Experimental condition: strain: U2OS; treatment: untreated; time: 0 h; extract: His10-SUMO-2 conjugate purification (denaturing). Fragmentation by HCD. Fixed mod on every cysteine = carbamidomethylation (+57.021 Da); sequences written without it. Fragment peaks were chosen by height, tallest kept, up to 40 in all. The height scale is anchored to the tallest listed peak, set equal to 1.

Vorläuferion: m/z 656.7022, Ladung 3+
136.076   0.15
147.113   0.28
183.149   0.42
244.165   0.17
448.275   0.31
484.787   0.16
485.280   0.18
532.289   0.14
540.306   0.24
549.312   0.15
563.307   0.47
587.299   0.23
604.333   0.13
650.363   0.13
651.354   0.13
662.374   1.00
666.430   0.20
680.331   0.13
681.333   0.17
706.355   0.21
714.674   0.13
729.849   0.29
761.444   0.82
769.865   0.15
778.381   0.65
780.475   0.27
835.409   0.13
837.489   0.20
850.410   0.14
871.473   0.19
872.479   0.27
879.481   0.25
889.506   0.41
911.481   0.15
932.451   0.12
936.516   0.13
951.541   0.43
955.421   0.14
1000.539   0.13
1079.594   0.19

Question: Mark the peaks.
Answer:
147.113	y1
448.275	y4
563.307	y5
662.374	y6
761.444	y7
889.506	y8
879.481	y16(2+)
666.430	b6
780.475	b7
837.489	b8
951.541	b9
1079.594	b10
540.306	b10(2+)
604.333	b11(2+)
911.481	b17(2+)
872.479	y8-17
1000.539	y9-17
183.149	a2

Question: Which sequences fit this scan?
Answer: {"PISRVLNGNQQVVDTSLK": "secure, 99%"}

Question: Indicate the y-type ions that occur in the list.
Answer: y1, y4, y5, y6, y7, y8 and y16.

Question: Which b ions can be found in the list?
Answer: b6, b7, b8, b9, b10, b11 and b17.

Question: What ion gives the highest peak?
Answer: The signal at m/z 662.374 is annotated y6: the last 6 residues (VDTSLK), charge 1+.

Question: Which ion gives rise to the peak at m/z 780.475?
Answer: m/z 780.475 is assigned as b7, that is, the first 7 residues (PISRVLN), charge 1+.